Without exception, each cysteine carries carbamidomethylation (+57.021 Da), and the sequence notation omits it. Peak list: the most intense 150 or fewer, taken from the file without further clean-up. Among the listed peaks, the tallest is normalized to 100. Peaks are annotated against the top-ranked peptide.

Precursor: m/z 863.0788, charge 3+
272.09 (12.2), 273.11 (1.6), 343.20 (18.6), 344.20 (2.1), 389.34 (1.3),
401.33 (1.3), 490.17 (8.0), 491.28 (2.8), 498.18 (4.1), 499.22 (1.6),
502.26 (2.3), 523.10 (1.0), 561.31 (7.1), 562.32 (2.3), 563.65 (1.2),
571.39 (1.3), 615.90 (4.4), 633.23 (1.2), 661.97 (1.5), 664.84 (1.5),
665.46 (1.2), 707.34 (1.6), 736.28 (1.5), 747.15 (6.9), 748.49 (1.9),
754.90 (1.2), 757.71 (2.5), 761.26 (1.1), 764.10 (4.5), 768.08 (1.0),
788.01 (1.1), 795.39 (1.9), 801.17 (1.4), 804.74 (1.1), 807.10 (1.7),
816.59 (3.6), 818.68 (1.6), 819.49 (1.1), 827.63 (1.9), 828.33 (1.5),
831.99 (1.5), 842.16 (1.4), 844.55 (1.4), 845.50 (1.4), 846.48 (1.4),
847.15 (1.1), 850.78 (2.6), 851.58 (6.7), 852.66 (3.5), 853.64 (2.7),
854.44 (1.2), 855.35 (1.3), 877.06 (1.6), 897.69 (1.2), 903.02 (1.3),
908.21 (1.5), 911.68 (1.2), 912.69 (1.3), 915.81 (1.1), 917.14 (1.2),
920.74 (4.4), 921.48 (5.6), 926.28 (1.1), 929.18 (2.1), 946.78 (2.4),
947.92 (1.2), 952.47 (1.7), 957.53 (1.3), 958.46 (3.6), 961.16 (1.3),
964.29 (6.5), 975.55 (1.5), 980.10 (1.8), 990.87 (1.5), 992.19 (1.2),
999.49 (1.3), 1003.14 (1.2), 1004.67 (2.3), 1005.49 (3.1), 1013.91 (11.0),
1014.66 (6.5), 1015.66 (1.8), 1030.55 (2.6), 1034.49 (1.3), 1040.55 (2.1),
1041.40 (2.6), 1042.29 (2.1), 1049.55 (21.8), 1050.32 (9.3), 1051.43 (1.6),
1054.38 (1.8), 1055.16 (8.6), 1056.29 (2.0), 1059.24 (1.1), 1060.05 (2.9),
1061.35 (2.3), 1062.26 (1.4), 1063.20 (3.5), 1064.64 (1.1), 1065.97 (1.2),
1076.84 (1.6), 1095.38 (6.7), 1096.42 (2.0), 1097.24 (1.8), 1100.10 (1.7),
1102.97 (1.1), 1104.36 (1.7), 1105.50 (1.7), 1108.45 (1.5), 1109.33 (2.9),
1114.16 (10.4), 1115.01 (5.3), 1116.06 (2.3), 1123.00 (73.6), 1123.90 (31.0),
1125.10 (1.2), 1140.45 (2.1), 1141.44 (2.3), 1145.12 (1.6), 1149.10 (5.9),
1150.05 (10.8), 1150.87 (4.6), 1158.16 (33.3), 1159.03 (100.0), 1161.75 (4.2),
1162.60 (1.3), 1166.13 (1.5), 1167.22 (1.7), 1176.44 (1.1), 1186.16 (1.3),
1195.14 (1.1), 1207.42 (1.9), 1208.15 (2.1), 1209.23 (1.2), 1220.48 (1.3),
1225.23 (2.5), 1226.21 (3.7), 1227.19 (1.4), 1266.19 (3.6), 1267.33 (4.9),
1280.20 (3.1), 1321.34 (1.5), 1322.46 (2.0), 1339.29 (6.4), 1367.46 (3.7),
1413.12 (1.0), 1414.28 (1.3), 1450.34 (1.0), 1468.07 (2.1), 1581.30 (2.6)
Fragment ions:
| m/z | ion |
|---|---|
| 272.09 | y2 +PR |
| 343.20 | y3 +A |
| 490.17 | y4 +F |
| 561.31 | y5 +A |
| 1013.91 | b18++ |
| 1049.55 | b19++ +A |
| 1123.00 | b20++ +F |
| 1159.03 | b21++ +A |
| 1114.16 | b20-H2O++ |
| 491.28 | y4 isotope |
| 562.32 | y5 isotope |
Leading candidate: SSYQGDTQTQAVFLQDAWAFAPR
Confidence in the match: 0.90
Chemical formula: C116H167N31O37
Monoisotopic mass: 2586.2139 Da
Error: +0.3 ppm
Cleavages seen: 4 of 22
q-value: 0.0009
Measured neutral mass: 2586.215 Da

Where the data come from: Digestion of the proteins employed trypsin. Acquired on LTQ Orbitrap. MS2 resolution: low (0.5 m/z tolerance).